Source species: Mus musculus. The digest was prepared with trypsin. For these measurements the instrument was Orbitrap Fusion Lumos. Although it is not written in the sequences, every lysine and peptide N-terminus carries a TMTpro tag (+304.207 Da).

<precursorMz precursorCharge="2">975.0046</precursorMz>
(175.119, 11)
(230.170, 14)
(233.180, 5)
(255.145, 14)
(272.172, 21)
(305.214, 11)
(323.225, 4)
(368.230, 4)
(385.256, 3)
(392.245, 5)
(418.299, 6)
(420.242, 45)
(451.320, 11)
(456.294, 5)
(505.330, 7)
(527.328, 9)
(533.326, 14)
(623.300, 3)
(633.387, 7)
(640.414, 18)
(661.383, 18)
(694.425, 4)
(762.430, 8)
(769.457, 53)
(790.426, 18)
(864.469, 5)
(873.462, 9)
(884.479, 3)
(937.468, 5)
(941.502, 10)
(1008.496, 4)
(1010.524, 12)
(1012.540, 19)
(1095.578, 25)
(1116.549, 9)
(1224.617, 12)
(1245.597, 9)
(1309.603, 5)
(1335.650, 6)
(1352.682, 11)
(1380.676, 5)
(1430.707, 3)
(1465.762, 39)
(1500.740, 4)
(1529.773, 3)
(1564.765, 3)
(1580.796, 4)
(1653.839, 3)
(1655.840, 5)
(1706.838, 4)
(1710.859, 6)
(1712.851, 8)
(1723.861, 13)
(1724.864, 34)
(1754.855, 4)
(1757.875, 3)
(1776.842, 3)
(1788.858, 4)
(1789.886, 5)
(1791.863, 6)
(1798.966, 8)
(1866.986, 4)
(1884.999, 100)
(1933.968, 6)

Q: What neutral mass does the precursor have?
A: Applying (m/z − 1.00728) × 2 yields 1947.995 Da.

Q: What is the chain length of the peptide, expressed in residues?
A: A total of 15 residues.

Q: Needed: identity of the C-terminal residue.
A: The residue is arginine (R).

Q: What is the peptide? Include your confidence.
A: DLQEM[+15.9949]AGDEIAALPR (confident, 99%)

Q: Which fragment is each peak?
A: 175.119 y1+; 255.145 y2-NH3+; 272.172 y2+; 305.214 cleaved tag; 368.230 y3-NH3+; 385.256 y3+; 392.245 a1+; 420.242 b1+; 456.294 y4+; 505.330 a2+; 527.328 y5+; 533.326 b2+; 633.387 a3+; 640.414 y6+; 661.383 b3+; 762.430 a4+; 769.457 y7+; 790.426 b4+; 873.462 b5-CH4SO+; 884.479 y8+; 937.468 b5+; 941.502 y9+; 1008.496 b6+; 1012.540 y10+; 1095.578 y11-CH4SO+; 1116.549 b8-CH4SO+; 1224.617 y12-CH4SO+; 1245.597 b9-CH4SO+; 1352.682 y13-CH4SO+; 1465.762 y14-CH4SO+; 1500.740 b12-CH4SO+; 1529.773 y14+

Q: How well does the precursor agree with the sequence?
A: The error is +2.6 ppm, given a calculated m/z of 975.0021.

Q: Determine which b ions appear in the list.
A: b1, b2, b3, b4, b5 and b6.

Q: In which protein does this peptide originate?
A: Small ribosomal subunit protein uS14m (Mrps14, Q9CR88), residues 66 to 80.